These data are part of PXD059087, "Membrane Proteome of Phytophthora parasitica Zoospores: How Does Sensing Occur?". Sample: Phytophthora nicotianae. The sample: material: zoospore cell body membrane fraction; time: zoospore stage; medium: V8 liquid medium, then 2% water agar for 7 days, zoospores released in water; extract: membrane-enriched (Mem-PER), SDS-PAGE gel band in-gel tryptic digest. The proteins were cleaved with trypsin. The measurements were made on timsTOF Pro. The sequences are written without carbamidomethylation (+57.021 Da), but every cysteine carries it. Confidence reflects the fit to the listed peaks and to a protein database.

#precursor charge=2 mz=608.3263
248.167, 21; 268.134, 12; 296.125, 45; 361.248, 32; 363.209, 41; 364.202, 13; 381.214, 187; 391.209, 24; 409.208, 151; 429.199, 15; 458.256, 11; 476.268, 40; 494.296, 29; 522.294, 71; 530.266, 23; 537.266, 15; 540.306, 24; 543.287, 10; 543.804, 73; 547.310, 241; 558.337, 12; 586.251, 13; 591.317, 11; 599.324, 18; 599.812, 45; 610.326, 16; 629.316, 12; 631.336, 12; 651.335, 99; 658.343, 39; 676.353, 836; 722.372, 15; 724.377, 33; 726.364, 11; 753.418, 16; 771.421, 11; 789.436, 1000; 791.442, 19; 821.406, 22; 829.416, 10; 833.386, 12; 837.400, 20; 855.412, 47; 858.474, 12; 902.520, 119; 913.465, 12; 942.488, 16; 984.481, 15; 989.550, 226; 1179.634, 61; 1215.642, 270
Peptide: EPSLLEADITK
ID confidence: confident
Could also be: -
Chemical formula: C53H90N12O20 | Theoretical neutral mass: 1214.6394 Da | Mass error: -1.1 ppm | Matched intensity: 83% | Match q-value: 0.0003 | Observed mass: 1214.638 Da
Peaks accounted for:
789.436 → y7
676.353 → y6
1215.642 → precursor
547.310 → y5
989.550 → y9
409.208 → b4-H2O
902.520 → y8
651.335 → b6-H2O
543.804 → y10++
522.294 → b5-H2O
855.412 → b8
599.812 → precursor-NH3++
296.125 → b3-H2O
476.268 → y4
658.343 → y6-H2O
361.248 → y3
540.306 → b5
837.400 → b8-H2O
599.324 → precursor-H2O++
429.199 → int(LEAD)
722.372 → b7-H2O
771.421 → y7-H2O
458.256 → y4-H2O